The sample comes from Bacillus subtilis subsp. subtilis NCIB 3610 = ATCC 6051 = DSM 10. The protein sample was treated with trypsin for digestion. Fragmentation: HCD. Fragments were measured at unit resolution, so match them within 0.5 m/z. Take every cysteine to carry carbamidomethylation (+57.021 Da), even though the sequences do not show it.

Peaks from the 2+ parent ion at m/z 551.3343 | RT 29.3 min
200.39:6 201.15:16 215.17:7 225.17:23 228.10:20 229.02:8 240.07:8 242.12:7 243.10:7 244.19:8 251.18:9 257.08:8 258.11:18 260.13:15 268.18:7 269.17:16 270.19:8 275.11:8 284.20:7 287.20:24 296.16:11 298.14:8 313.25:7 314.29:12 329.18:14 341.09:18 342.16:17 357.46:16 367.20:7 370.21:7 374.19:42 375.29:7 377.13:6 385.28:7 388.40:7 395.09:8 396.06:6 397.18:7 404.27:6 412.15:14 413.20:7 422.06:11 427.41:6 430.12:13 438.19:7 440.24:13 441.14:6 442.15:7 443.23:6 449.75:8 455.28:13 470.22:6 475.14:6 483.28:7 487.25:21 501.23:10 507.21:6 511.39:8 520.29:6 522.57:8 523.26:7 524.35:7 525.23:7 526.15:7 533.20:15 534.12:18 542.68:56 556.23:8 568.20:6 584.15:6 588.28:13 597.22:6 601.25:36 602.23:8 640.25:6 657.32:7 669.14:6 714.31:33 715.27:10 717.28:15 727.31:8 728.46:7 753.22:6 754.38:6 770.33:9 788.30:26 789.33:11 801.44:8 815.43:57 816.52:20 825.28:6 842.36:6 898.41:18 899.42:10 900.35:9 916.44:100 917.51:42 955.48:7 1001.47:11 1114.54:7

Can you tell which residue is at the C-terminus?
K, lysine.

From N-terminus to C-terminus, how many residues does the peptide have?
Length: 10 residues.

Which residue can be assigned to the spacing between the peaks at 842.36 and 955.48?
A difference of 113.12 is observed; it matches leucine or isoleucine (L/I), residue mass 113.08.

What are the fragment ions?
y2-H2O = 242.12 | y2-NH3 = 243.10 | y2 = 260.13 | b3-H2O = 269.17 | b3 = 287.20 | b4-H2O = 370.21 | y3 = 374.19 | y3 13C = 375.29 | y4-NH3 = 470.22 | b5-H2O = 483.28 | y4 = 487.25 | b5 = 501.23 | parent-H2O++ = 542.68 | b6-H2O = 597.22 | y5 = 601.25 | y5 13C = 602.23 | y6 = 714.31 | y6 13C = 715.27 | y7 = 815.43 | y7 13C = 816.52 | b8 = 842.36 | y8 = 916.44 | y8 13C = 917.51 | b9 = 955.48

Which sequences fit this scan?
GKTTLNINIK (prob. 0.99)

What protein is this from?
Oligopeptide-binding protein OppA (oppA, P24141), residues 38 to 47.